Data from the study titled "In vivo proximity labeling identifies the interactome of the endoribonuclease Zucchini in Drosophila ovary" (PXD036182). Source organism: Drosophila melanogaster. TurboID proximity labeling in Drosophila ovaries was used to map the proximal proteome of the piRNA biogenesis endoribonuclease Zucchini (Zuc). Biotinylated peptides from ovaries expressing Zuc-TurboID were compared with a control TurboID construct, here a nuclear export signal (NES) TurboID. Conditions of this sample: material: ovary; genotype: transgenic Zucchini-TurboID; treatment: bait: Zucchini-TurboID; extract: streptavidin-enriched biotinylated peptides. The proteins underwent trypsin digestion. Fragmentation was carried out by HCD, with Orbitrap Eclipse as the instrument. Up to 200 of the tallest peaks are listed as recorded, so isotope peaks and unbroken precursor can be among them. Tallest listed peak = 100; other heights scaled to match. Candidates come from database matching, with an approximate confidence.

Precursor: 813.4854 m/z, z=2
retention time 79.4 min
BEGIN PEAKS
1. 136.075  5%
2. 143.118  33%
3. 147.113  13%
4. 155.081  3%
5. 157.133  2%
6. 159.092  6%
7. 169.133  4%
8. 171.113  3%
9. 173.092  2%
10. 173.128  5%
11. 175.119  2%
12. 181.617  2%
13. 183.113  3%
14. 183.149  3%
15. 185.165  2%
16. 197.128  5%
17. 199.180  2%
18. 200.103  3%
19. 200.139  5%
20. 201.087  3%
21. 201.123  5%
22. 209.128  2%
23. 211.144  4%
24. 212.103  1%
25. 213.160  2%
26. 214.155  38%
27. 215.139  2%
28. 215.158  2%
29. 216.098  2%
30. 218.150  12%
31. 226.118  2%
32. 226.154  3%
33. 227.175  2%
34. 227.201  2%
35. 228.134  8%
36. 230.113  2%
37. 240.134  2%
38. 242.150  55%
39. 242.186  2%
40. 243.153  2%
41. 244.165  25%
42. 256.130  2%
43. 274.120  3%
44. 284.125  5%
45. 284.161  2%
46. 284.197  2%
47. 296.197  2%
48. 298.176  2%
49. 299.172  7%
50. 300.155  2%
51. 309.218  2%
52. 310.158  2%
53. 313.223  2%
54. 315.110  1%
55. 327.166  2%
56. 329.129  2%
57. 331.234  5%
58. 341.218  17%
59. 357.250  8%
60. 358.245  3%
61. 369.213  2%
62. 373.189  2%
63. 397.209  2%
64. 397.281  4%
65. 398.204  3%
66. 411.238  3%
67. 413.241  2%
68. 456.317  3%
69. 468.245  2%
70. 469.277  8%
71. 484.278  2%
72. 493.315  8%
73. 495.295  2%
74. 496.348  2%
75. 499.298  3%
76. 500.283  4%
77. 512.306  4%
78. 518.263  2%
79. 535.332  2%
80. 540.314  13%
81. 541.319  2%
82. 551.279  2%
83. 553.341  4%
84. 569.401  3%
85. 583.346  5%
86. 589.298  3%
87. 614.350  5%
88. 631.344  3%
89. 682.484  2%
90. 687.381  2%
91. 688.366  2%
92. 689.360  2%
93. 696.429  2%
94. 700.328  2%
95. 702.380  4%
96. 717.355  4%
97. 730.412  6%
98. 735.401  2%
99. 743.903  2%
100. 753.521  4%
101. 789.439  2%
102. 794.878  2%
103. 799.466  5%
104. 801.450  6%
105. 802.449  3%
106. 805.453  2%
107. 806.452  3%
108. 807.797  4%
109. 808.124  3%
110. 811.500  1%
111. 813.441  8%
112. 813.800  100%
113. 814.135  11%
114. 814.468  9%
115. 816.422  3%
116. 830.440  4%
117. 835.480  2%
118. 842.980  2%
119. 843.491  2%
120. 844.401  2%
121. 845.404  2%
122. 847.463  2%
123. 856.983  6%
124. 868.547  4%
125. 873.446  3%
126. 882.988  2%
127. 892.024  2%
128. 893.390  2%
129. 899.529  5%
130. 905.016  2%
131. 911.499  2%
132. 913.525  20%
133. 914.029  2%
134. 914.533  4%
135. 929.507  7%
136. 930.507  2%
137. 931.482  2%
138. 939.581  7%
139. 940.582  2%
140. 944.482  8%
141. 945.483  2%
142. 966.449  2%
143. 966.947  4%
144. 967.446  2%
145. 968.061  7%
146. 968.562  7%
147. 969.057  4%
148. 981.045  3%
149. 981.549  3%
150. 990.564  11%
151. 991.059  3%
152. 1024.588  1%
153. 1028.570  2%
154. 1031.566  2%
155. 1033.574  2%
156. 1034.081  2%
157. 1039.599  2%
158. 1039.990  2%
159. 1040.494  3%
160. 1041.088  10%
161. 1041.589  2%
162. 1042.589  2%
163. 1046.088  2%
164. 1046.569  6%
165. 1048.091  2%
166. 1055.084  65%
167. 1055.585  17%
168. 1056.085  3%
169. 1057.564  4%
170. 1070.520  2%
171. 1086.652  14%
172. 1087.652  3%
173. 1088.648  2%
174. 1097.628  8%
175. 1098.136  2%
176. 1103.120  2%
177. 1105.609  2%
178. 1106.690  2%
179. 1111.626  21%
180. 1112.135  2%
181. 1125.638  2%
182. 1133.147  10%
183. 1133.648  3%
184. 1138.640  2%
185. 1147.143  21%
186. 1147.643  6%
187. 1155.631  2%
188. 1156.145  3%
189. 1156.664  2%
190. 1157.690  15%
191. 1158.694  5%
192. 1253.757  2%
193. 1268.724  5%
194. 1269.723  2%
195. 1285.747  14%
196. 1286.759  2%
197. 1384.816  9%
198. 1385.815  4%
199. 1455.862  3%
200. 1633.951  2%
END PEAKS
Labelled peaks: 147.113 y1 +K | 244.165 y2 +P | 357.250 y3 +I | 456.317 y4 +V | 569.401 y5 +L | 682.484 y6 +L | 753.521 y7 +A | 868.547 y8 +D | 939.581 y9 +A | 1086.652 y10 +F | 1157.690 y11 +A | 1285.747 y12 +Q | 1384.816 y13 +V | 1455.862 y14 +A | 171.113 b1 +[+57.0215]-L | 242.150 b2 +A | 341.218 b3 +V | 469.277 b4 +Q | 540.314 b5 +A | 687.381 b6 +F | 873.446 b8 +AD | 944.482 b9 +A | 1057.564 b10 +L | 226.154 y2-H2O | 1268.724 y12-NH3 | 143.118 a1 | 214.155 a2 | 313.223 a3 | 183.149 IP-CO internal | 185.165 LV-CO internal | 199.180 LL-CO internal | 200.103 QA internal | 200.139 VQ-CO internal | 211.144 IP internal | 213.160 LV internal | 227.175 LL internal | 228.134 VQ internal | 299.172 AVQ internal | 300.155 DAL internal | 397.281 ALLV internal | 413.241 DALL internal | 215.158 a2 isotope | 243.153 b2 isotope | 541.319 b5 isotope | 940.582 y9 isotope | 945.483 b9 isotope | 1087.652 y10 isotope | 1088.648 y10 2nd isotope | 1158.694 y11 isotope | 1269.723 y12-NH3 isotope | 1286.759 y12 isotope | 1385.815 y13 isotope
Candidate peptides:
#1 [+57.0215]-LAVQAFADALLVIPK | 90%
Modified residues: carbamidomethylation on the N-terminus | Formula: C77H128N18O20 | Intensity explained: 36% | Backbone bonds with an ion: 14 of 14 | Species: Drosophila melanogaster | Precursor neutral mass: 1624.956 Da